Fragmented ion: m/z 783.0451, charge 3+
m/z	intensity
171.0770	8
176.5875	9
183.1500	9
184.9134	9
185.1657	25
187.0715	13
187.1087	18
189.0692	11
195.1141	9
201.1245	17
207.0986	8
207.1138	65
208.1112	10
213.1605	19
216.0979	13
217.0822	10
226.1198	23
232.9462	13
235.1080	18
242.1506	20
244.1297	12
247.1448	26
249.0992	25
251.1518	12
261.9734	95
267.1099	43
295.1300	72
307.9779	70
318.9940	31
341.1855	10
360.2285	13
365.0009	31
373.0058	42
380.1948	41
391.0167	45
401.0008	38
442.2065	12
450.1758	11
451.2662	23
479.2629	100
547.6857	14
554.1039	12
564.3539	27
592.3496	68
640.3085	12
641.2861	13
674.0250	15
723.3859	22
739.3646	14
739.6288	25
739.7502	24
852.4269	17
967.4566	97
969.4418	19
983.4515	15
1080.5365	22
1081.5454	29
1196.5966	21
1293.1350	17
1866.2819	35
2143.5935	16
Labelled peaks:
295.1300 y_2
213.1605 b_2
479.2629 b_4
592.3496 b_5
723.3859 b_6
852.4269 b_7
967.4566 b_8
1080.5365 b_9
185.1657 a_2
451.2662 a_4
564.3539 a_5
380.1948 internal-IEH
1081.5454 b_9 isotope
ID: VIEHIMEDLDTNADKQLSFE
Confidence in the match: highly likely, 90%
Formula: C101H159N25O37S
Calculated monoisotopic mass: 2346.1049 Da
Precursor mass error: +3.6 ppm
Intensity explained: 35%
Bonds covered: 8 of 19
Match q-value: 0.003
Measured neutral mass: 2346.113 Da

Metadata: Sample details: organism: Schmidingerella; strain: SPMC 176; material: shells; medium: artificial seawater with f/2 medium, fed Heterocapsa triquetra and Isochrysis galbana; extract: proteinase K then trypsin digest. Digest: trypsin. MS/MS on Q Exactive, fragmentation by HCD.